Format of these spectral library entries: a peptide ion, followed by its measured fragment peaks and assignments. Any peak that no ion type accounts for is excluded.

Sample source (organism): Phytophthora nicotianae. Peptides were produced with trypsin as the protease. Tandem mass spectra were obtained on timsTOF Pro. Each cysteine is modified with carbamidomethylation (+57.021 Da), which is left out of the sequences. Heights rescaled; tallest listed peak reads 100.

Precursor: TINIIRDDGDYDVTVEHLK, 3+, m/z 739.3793
442.268 2 b4
526.300 2 y4
552.301 2 y9++
557.281 2 b10++
625.370 6 y5
726.418 19 y6
825.488 7 y7
831.393 2 y14++
940.516 9 y8
978.980 1 b17++
998.546 1 b9
1113.561 4 b10
1490.736 3 b13
1591.756 2 b14
1672.820 1 b15-H2O
1774.858 10 y15
1887.964 8 y16
1983.977 8 y17-H2O
2001.995 64 y17
2216.124 100 prec
Est. probability: 99%

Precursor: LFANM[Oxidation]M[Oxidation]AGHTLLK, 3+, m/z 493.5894
233.166 5 a2
260.198 2 y2
373.282 3 y3
474.333 6 y4
611.391 8 y5
668.415 25 y6
674.334 2 y12-H2O++
721.437 2 y7-H2O
739.448 24 y7
822.487 12 y8-CH4SO
868.473 3 y8-H2O
886.483 21 y8
969.526 20 y9-CH4SO
1033.519 25 y9
1106.484 9 b10
1147.582 43 y10
1201.578 22 y11-NH3
1218.603 100 y11
1301.670 38 y12-CH4SO
1348.658 12 y12-NH3
1365.670 87 y12
Est. probability: 99%

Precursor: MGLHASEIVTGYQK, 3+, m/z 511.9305
275.172 5 y2
439.221 13 b4
450.200 4 int(TGYQ)
482.255 5 a5
495.259 29 y4
510.260 7 b5
520.257 3 b10++
578.304 7 y5-H2O
596.309 100 y5
616.816 3 y11++
695.378 45 y6
698.329 10 a7
701.870 3 y13++
708.321 23 b7-H2O
726.326 91 b7
811.420 12 a8
839.413 73 b8
910.484 2 a9
938.492 19 b9
1024.540 3 y9
1095.554 2 y10
1096.557 2 b11
Est. probability: 99%

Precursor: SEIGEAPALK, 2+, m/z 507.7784
330.169 2 b3
331.229 2 y3
428.288 10 y4
464.267 1 y9++
498.776 3 prec-H2O++
499.330 10 y5
628.372 13 y6
667.379 2 y7-H2O
685.390 100 y7
780.457 2 y8-H2O
798.475 62 y8
927.508 2 y9
Est. probability: 99%